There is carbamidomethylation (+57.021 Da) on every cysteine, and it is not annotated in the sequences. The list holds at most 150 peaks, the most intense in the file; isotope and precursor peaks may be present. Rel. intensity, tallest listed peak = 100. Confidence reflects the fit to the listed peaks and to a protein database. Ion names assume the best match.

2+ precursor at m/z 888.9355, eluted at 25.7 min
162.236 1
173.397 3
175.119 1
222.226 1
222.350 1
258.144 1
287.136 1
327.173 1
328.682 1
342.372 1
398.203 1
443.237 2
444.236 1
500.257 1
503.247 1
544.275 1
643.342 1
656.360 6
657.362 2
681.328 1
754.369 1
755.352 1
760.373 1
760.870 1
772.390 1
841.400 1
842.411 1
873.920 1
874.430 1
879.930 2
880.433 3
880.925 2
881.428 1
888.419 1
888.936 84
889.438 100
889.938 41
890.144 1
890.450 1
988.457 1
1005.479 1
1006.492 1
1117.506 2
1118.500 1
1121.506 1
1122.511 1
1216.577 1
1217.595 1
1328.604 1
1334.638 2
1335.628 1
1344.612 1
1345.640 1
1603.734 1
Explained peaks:
- precursor++ 13C, 889.44
- precursor++, 888.94
- precursor++ 13C2, 889.94
- y7, 656.36
- precursor-NH3++, 880.43
- y5, 443.24
- precursor-H2O++, 879.93
- y11-NH3, 1117.51
- y7 13C, 657.36
- b13, 1334.64
- b11, 1121.51
- b7, 643.34
- y12-NH3, 1216.58
- b11 13C, 1122.51
- y10, 1005.48
- b6, 544.28
- y15++, 760.37
- b8, 772.39
- b8-H2O, 754.37
- y9-NH3, 841.40
- y11-NH3 13C, 1118.50
- y10++, 503.25
- y13-NH3, 1344.61
- y15++ 13C, 760.87
- y13++, 681.33
- y5 13C, 444.24
- internal SAQ, 287.14
- b3, 258.14
- b8-NH3, 755.35
- y1, 175.12
- b5-H2O, 398.20
Match: SGLSAQVEFSDGRPGGGR
Certainty: strong, 90%
Alternative assignments: n/a
PTMs: none; Chemical formula: C73H117N25O27; Share of listed intensity explained: 93%; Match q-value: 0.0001; Taxon: Ferrimicrobium acidiphilum; Precursor neutral mass: 1775.856 Da

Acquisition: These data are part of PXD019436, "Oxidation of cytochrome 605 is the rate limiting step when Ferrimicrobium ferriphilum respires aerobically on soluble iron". Taxon: Ferrimicrobium acidiphilum DSM 19497. The peptides result from digestion with trypsin. Data were collected with HCD fragmentation on Orbitrap Fusion.